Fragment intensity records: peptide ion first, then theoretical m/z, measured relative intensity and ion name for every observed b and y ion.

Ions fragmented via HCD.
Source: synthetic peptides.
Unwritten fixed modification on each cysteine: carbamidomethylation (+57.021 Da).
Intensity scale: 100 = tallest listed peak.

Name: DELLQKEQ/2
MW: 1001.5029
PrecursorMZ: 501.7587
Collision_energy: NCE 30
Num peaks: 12
147.0764 33 y1
245.0768 100 b2
276.1190 3 y2
323.1819 3 y5(2+)
358.1609 35 b3
379.7240 5 y6(2+)
404.2140 32 y3
471.2449 4 b4
532.2725 41 y4
645.3566 47 y5
758.4407 23 y6
856.4411 4 b7

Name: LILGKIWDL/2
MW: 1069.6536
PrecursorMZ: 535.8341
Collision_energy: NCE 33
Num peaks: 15
132.1019 13 y1
227.1754 81 b2
247.1288 11 y2
340.2595 2 b3
422.7500 1 y7(2+)
433.2082 9 y3
525.3759 10 b5
546.2922 6 y4
638.4600 5 b6
674.3872 11 y5
731.4086 52 y6
824.5392 3 b7
844.4927 100 y7
939.5662 6 b8
957.5768 7 y8

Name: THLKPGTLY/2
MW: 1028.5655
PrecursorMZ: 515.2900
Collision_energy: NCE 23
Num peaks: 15
182.0812 13 y1
239.1139 81 b2
295.1652 8 y2
352.1979 24 b3
368.2110 3 b7(2+)
424.7531 58 b8(2+)
464.7662 43 y8(2+)
480.2929 7 b4
550.2871 28 y5
634.3671 3 b6
678.3821 26 y6
735.4148 8 b7
791.4662 100 y7
848.4988 14 b8
928.5251 1 y8

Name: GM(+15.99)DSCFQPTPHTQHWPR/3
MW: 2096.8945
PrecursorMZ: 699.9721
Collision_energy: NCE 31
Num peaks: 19
205.0641 26 b2
272.1717 25 y2
320.0911 20 b3
407.1231 6 b4
458.2510 17 y3
481.2412 13 y7(2+)
529.7676 100 y8(2+)
580.2914 4 y9(2+)
595.3099 6 y4
628.8178 92 y10(2+)
723.3685 11 y5
766.3813 29 y12(2+)
824.4162 22 y6
846.3966 35 y13(2+)
889.9127 39 y14(2+)
947.4261 89 y15(2+)
961.4751 4 y7
1058.5278 60 y8
1256.6283 59 y10

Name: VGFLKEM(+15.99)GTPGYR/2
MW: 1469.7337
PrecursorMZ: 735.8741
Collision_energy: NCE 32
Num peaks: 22
157.0972 4 b2
175.1190 14 y1
304.1656 100 b3
338.1823 1 y2
395.2037 4 y3
417.2496 16 b4
492.2565 66 y4
527.7529 47 y9(2+)
545.3446 7 b5
584.2950 34 y10(2+)
593.3042 9 y5
650.3256 46 y6
657.8292 20 y11(2+)
674.3872 19 b6
686.3399 30 y12(2+)
797.3610 32 y7
821.4226 6 b7
926.4036 73 y8
979.4918 8 b9
1054.4987 42 y9
1167.5826 10 y10
1296.6293 1 b12

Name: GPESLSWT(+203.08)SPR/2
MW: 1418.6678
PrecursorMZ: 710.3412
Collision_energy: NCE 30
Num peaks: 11
155.0815 53 b2
272.1717 13 y2
284.1241 41 b3
359.2037 33 y3
371.1561 25 b4
484.2402 13 b5
663.3308 13 y4
849.4101 35 y5
936.4421 100 y6
1049.5262 34 y7
1136.5582 40 y8

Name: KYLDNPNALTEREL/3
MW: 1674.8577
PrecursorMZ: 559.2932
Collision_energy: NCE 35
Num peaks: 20
132.1019 4 y1
292.1656 3 b2
324.1716 2 y5(2+)
366.1898 1 b6(2+)
405.2496 6 b3
417.2456 10 y3
423.2112 3 b7(2+)
458.7298 6 b8(2+)
520.2766 10 b4
521.7800 3 y9(2+)
546.2882 21 y4
630.3170 2 b11(2+)
634.3195 25 b5
647.3359 100 y5
731.3723 2 b6
760.4199 31 y6
831.4570 22 y7
845.4152 9 b7
916.4523 12 b8
945.5000 6 y8

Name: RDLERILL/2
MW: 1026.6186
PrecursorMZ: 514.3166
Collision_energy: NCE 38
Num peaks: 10
132.1019 28 y1
245.1860 24 y2
272.1353 29 b2
335.6852 100 b5(2+)
385.2194 24 b3
392.2272 18 b6(2+)
448.7693 20 b7(2+)
643.4138 28 y5
756.4978 53 y6
871.5247 40 y7

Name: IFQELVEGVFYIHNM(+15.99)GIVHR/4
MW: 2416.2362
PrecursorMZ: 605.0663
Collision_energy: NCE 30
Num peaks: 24
175.1190 12 y1
261.1598 8 b2
312.1779 9 y2
389.2183 6 b3
411.2463 14 y3
468.2398 7 y11(3+)
490.2482 24 y8(2+)
518.2609 30 b4
546.7902 25 y9(2+)
581.3518 4 y5
628.3218 42 y10(2+)
631.3450 26 b5
701.8561 100 y11(2+)
728.3872 3 y6
730.4134 12 b6
751.3903 14 y12(2+)
779.9010 65 y13(2+)
842.4301 16 y7
844.4223 44 y14(2+)
845.4354 14 b14(2+)
893.9565 9 y15(2+)
916.4775 15 b8
979.4891 14 y8
1092.5731 3 y9

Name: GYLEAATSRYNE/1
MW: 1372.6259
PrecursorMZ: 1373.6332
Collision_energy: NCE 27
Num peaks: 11
534.2559 6 b5
581.2678 8 y4
605.2930 14 b6
668.2998 12 y5
706.3406 8 b7
769.3475 6 y6
840.3846 5 y7
911.4218 100 y8
949.4738 36 b9
1112.5371 13 b10
1226.5801 30 b11

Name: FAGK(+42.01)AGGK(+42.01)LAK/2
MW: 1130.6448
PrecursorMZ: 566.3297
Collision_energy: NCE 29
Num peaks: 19
147.1128 6 y1
218.1499 9 y2
219.1128 28 b2
276.1343 5 b3
331.2340 6 y3
401.2163 2 b8(2+)
428.7662 10 y8(2+)
446.2398 14 b4
457.2769 14 y9(2+)
492.7955 9 y10(2+)
501.3395 2 y4
517.2769 5 b5
558.3610 7 y5
615.3824 60 y6
686.4196 100 y7
801.4254 2 b8
856.5251 9 y8
913.5466 54 y9
984.5837 9 y10

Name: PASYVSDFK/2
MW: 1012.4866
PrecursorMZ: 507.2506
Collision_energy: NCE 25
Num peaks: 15
147.1128 8 y1
169.0972 51 b2
256.1292 15 b3
294.1812 67 y2
409.2082 3 y3
419.1925 9 b4
496.2402 14 y4
518.2609 8 b5
595.3086 17 y5
605.2930 2 b6
720.3199 31 b7
758.3719 16 y6
845.4039 100 y7
867.3883 2 b8
916.4411 55 y8

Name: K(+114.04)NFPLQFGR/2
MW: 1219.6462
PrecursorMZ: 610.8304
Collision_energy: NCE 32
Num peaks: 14
175.1190 4 y1
232.1404 8 y2
357.1881 9 b2
359.2057 3 y6(2+)
379.2088 15 y3
432.7400 3 y7(2+)
504.2565 19 b3
507.2674 10 y4
620.3515 8 y5
714.3933 1 b5
717.4042 100 y6
842.4519 2 b6
864.4727 52 y7
978.5156 24 y8

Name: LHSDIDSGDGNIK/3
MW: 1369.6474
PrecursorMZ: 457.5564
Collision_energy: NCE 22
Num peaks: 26
147.1128 11 y1
227.1082 2 b4(2+)
251.1503 23 b2
260.1969 6 y2
273.6477 8 y5(2+)
283.6503 3 b5(2+)
302.1585 8 y6(2+)
338.1823 4 b3
341.1638 27 b6(2+)
345.6745 50 y7(2+)
374.2398 2 y3
384.6798 16 b7(2+)
403.1880 7 y8(2+)
413.1905 1 b8(2+)
431.2613 64 y4
453.2092 56 b4
470.7040 1 b9(2+)
546.2882 84 y5
566.2933 72 b5
603.3097 100 y6
629.2889 1 y12(2+)
681.3203 69 b6
690.3417 71 y7
768.3522 6 b7
805.3687 13 y8
825.3737 2 b8